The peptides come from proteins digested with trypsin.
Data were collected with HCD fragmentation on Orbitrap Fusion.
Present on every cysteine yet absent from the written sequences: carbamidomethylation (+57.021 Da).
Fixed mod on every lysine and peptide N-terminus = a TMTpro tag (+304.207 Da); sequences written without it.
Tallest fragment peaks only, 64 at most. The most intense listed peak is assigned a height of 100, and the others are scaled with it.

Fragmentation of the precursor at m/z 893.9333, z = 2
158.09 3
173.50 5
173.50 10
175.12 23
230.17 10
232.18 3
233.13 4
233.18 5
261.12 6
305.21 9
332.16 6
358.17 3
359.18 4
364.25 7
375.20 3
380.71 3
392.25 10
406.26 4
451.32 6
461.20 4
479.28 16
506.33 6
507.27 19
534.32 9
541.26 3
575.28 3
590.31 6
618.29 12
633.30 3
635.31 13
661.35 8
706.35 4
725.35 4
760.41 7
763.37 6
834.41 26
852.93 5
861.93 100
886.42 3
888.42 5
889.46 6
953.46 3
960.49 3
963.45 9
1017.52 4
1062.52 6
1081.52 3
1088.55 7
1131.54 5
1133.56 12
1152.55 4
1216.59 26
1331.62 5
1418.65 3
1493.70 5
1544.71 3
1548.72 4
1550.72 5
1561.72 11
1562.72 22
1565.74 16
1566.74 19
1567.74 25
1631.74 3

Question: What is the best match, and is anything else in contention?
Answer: SDM[Oxidation]AVEAGAPYAER - 0.99

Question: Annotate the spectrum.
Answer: 861.93 [precursor-CH4SO²⁺]; 834.41 [y8]; 1216.59 [y12-CH4SO]; 175.12 [y1]; 507.27 [b2]; 479.28 [a2]; 635.31 [y5]; 1133.56 [y11]; 618.29 [y5-NH3]; 392.25 [b1]; 305.21 [intact tag]; 963.45 [y9]; 661.35 [b4-CH4SO]; 364.25 [a1]; 1088.55 [b9-CH4SO]; 760.41 [b5-CH4SO]; 332.16 [int. APY]; 1062.52 [y10]; 763.37 [y7]; 889.46 [b6-CH4SO]; 590.31 [b3-CH4SO]; 1331.62 [y13-CH4SO]; 1017.52 [b8-CH4SO]; 725.35 [b4]; 461.20 [int. PYAE]; 1152.55 [b9]; 706.35 [y6]; 358.17 [y3-NH3]; 953.46 [b6]; 960.49 [b7-CH4SO]; 1081.52 [b8]; 158.09 [y1-NH3]; 375.20 [y3]

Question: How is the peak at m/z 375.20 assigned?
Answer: The peak at m/z 375.20 is y3: the last 3 residues (AER), charge 1+.

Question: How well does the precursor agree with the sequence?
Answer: m/z (calc) = 893.9337; error = -0.4 ppm.

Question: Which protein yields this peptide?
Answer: Immunoglobulin superfamily member 8 (Igsf8, A0A8I6ANQ3), residues 272 to 285.

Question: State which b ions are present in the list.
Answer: b1, b2, b4, b6, b8 and b9.